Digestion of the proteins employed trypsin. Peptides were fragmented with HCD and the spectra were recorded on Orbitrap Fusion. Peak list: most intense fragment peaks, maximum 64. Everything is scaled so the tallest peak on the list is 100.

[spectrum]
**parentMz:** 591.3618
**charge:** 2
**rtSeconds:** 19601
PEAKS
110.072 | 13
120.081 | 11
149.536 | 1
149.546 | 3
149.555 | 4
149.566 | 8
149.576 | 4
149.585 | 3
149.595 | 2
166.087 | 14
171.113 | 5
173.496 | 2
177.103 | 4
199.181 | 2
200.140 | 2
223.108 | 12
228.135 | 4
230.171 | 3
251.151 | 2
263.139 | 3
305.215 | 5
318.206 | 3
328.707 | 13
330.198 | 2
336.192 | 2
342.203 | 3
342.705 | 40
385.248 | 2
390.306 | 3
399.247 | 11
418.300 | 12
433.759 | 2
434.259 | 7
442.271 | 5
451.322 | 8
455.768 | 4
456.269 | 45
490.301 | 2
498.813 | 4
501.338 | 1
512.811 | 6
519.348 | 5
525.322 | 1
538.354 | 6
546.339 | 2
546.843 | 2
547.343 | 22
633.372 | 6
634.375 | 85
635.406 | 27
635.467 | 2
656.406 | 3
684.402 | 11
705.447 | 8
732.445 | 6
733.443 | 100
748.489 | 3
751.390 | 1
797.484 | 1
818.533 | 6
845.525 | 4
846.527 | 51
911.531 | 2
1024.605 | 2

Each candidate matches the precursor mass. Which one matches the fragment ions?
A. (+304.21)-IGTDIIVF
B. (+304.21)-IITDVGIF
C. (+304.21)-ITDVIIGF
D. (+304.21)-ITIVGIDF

It's C: (+304.21)-ITDVIIGF.

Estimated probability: 0.99
Fragment matches: 733.443 [b4], 634.375 [b3], 846.527 [b5], 166.087 [y1], 223.108 [y2], 418.300 [b1], 120.081 [imm(F)], 705.447 [a4], 818.533 [a5], 305.215 [whole tag], 519.348 [b2], 171.113 [internal IG], 390.306 [a1], 336.192 [y3], 501.338 [b2-H2O]